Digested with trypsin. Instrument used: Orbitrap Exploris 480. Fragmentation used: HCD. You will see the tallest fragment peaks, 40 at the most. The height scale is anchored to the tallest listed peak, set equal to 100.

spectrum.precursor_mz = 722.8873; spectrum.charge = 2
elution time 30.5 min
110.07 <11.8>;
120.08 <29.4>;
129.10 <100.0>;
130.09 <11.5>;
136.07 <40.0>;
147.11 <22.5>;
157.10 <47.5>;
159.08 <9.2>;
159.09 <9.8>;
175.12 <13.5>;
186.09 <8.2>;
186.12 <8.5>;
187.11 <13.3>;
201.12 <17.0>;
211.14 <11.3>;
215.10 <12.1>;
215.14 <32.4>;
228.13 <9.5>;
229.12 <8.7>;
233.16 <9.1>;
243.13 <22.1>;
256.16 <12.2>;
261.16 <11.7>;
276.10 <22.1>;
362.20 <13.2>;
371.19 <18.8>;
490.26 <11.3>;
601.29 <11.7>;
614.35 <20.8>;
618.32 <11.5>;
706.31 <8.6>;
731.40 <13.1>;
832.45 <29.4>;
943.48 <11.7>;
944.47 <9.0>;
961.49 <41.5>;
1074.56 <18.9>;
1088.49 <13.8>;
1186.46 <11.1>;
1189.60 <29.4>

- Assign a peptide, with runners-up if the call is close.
  1. GVVDIETLQQTNK (firm)

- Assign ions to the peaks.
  [(129.10, "a2"), (130.09, "y1-NH3"), (147.11, "y1"), (157.10, "b2"), (187.11, "internal VD-CO"), (201.12, "internal DI-CO"), (215.10, "internal VD"), (215.14, "internal TL"), (229.12, "internal DI"), (243.13, "internal IE"), (256.16, "b3"), (261.16, "y2"), (362.20, "y3"), (371.19, "b4"), (490.26, "y4"), (601.29, "y5-NH3"), (618.32, "y5"), (731.40, "y6"), (832.45, "y7"), (943.48, "y8-H2O"), (944.47, "y8-NH3"), (961.49, "y8"), (1074.56, "y9"), (1189.60, "y10")]

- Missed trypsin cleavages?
  No missed cleavages.

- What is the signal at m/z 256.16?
  m/z 256.16 is due to b3, that is, the first 3 residues (GVV), charge 1+.